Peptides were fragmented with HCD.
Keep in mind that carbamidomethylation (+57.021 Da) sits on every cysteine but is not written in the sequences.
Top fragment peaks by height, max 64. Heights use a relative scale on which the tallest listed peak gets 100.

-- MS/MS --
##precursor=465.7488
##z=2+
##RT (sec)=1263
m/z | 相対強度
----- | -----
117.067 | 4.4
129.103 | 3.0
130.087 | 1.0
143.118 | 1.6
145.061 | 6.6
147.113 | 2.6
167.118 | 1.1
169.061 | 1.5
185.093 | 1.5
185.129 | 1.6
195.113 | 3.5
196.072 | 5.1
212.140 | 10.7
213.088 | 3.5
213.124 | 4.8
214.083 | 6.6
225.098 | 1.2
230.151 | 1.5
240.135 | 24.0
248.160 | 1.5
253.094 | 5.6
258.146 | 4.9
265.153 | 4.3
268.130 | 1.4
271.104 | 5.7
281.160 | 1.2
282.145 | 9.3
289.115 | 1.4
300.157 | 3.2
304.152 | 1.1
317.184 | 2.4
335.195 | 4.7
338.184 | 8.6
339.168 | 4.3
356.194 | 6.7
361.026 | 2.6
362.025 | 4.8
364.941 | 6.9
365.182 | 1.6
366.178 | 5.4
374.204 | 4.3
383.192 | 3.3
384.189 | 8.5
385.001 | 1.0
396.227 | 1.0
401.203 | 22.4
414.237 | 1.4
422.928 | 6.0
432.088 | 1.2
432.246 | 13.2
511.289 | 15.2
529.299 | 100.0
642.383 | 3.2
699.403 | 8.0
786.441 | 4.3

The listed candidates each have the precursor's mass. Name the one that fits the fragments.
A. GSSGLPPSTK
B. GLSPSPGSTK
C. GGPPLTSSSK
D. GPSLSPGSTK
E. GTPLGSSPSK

Answer: A

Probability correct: 99%
Fragment assignments: a2 at 117.067, y1-H2O at 129.103, y1-NH3 at 130.087, b2 at 145.061, y1 at 147.113, internal PP-CO at 167.118, internal PS at 185.093, internal PP at 195.113, b3-H2O at 214.083, y2-H2O at 230.151, internal SGL-H2O at 240.135, y2 at 248.160, internal SGL at 258.146, y5++ at 265.153, b4-H2O at 271.104, internal PPS at 282.145, b4 at 289.115, y3-H2O at 317.184, y3 at 335.195, internal PPST at 383.192, b5-H2O at 384.189, y4-H2O at 414.237, y4 at 432.246, y5-H2O at 511.289, y5 at 529.299, y6 at 642.383, y7 at 699.403, y8 at 786.441